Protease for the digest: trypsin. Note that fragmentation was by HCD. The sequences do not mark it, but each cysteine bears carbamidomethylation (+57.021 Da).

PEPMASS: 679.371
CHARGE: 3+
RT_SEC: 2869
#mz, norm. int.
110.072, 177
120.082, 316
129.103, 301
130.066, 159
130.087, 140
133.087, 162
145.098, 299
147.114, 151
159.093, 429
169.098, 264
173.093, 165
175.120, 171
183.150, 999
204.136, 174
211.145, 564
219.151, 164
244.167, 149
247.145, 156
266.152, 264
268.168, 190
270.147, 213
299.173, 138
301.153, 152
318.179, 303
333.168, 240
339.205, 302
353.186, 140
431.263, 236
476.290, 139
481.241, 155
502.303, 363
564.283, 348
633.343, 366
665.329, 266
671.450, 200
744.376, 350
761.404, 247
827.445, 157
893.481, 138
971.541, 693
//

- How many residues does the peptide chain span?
  Length: 20 residues.

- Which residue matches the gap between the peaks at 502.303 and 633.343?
  The gap is 131.040, which matches methionine (M), residue mass 131.040.

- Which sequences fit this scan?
  TAPLPPASQTTPLQMALNGK 99%

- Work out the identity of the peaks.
  129.103	y1-H2O
130.087	y1-NH3
145.098	a2
147.114	y1
173.093	b2
204.136	y2
266.152	int(PPA)
270.147	b3
299.173	int(ALN)
301.153	y3-NH3
318.179	y3
339.205	int(PLQ)
353.186	int(PPAS)
431.263	y4
476.290	int(PLPPA)
481.241	int(PPASQ)
502.303	y5
633.343	y6
744.376	y7-NH3
761.404	y7
827.445	y16++
971.541	y9

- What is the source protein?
  Nuclear pore complex protein Nup98-Nup96 (NUP98, P52948), residues 906 to 925.

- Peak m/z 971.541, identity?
  m/z: 971.541 | Ion: y9 | Description: the last 9 residues (PLQMALNGK), charge 1+

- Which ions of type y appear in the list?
  y1, y2, y3, y4, y5, y6, y7, y9 and y16.